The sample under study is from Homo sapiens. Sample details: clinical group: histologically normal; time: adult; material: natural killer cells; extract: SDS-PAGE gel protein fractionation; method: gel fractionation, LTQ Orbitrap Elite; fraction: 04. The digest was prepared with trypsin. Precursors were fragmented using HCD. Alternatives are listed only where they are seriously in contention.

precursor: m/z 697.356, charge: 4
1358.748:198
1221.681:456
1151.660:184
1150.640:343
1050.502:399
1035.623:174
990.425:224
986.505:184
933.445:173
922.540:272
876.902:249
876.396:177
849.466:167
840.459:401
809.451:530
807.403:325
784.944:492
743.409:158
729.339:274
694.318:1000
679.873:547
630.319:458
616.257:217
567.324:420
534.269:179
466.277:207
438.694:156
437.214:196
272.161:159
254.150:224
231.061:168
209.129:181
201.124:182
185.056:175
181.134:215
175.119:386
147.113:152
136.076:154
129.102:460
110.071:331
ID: DDEKQLM[+15.9949]NVEPIHADILLETYKR - very strong, 99%
Formula: C121H196N32O41S
Protein: Receptor-type tyrosine-protein phosphatase C (PTPRC, P08575)
Species: Homo sapiens
What each peak is: y1 = 175.12; y3 = 466.28; y4 = 567.32; y6 = 809.45; y7 = 922.54; y8 = 1035.62; y9 = 1150.64; y10 = 1221.68; y11 = 1358.75; y11^2 = 679.87; y13^2 = 784.94; y14^2 = 849.47; b2 = 231.06; b5 = 616.26; b6 = 729.34; b7^2 = 438.69; b8 = 990.43; b15^2 = 876.40; y14-H2O^2 = 840.46; internal-IHAD = 437.21; internal-PIHAD = 534.27; immonium H = 110.07; immonium Y = 136.08; b15^2+i = 876.90